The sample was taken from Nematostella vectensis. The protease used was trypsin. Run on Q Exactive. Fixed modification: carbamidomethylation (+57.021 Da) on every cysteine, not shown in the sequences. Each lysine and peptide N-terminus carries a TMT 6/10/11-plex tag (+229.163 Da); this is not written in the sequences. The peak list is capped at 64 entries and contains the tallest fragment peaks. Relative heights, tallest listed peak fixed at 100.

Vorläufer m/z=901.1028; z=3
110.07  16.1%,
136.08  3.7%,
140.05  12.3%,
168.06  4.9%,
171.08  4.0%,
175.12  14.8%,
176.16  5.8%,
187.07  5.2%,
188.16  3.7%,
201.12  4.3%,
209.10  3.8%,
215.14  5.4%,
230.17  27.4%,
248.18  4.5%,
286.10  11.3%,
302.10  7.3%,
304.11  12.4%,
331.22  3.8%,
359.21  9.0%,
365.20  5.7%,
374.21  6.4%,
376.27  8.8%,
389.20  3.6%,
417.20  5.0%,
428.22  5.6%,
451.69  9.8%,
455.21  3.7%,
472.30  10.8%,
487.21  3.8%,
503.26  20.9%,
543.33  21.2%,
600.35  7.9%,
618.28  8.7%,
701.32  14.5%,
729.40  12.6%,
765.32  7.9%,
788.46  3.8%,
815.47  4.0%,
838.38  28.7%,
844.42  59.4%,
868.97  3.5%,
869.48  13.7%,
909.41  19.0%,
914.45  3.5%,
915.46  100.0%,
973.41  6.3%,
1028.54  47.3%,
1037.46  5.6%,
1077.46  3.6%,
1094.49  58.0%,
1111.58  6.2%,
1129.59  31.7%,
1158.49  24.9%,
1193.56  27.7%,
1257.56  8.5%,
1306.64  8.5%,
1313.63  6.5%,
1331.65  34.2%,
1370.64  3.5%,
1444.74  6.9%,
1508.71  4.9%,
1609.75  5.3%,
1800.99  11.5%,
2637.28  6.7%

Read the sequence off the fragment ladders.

The precursor appears at m/z 901.1028 with charge 3+; its neutral mass is 2700.287 Da.

y ions in order from the C-terminus, measured from water plus a proton (19.018):
y1 175.12: +156.10 = R
y3 374.21: +199.09 = possibly A + Q
y4 503.26: +129.05 = E
y5 618.28: +115.02 = D
y6 765.32: +147.04 = M(+15.99)
y8 973.41: +208.09 = possibly A + H
y10 1158.49: +185.08 = possibly A + N, or G + Q
y11 1257.56: +99.07 = V
y12 1370.64: +113.08 = L/I
The gap from the last y ion to the whole peptide (MH+) is 1330.65, which corresponds to a gap of unknown composition

From a start of one proton (1.007), the b ions read from the N-terminal end:
b1 359.21: +358.20 = E with the terminal +229.16
b2 472.30: +113.09 = L/I
b3 543.33: +71.03 = A
b4 600.35: +57.02 = G
b5 729.40: +129.05 = E
b6 844.42: +115.02 = D
b7 915.46: +71.04 = A
b8 1028.54: +113.08 = L/I
b9 1129.59: +101.05 = T
b11 1331.65: +202.06 = possibly A + M, or D + S
b12 1444.74: +113.09 = L/I

The steps fix ELAGEDALT<gap 202.06>LV<gap 185.08><gap 208.09>M(+15.99)DE<gap 199.09>R, where a mass stands for residues that they leave open. Mass does not tell L from I, so L stands for either.

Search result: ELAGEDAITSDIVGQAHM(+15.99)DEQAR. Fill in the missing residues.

Gap 202.06 -> SD (202.059)
Gap 185.08 -> GQ (185.080)
Gap 208.09 -> AH (208.096)
Gap 199.09 -> QA (199.096)
Peptide mass: 2700.286 Da (calculated).

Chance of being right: 0.99
Peak labels:
| m/z | ion |
|---|---|
| 110.07 | imm(H) |
| 175.12 | y1 |
| 187.07 | GE internal |
| 209.10 | AH internal |
| 215.14 | IT internal |
| 230.17 | cleaved tag |
| 286.10 | TSD-H2O internal |
| 302.10 | GED internal |
| 304.11 | TSD internal |
| 331.22 | a1 |
| 359.21 | b1 |
| 374.21 | y3 |
| 417.20 | ITSD internal |
| 451.69 | y7++ |
| 455.21 | y8-CH4SO++ |
| 472.30 | b2 |
| 487.21 | y8++ |
| 503.26 | y4 |
| 543.33 | b3 |
| 600.35 | b4 |
| 618.28 | y5 |
| 701.32 | y6-CH4SO |
| 729.40 | b5 |
| 765.32 | y6 |
| 838.38 | y7-CH4SO |
| 844.42 | b6 |
| 909.41 | y8-CH4SO |
| 915.46 | b7 |
| 973.41 | y8 |
| 1028.54 | b8 |
| 1094.49 | y10-CH4SO |
| 1111.58 | b9-H2O |
| 1129.59 | b9 |
| 1158.49 | y10 |
| 1193.56 | y11-CH4SO |
| 1257.56 | y11 |
| 1306.64 | y12-CH4SO |
| 1313.63 | b11-H2O |
| 1331.65 | b11 |
| 1370.64 | y12 |
| 1444.74 | b12 |
| 1508.71 | y14-CH4SO |
| 1609.75 | y15-CH4SO |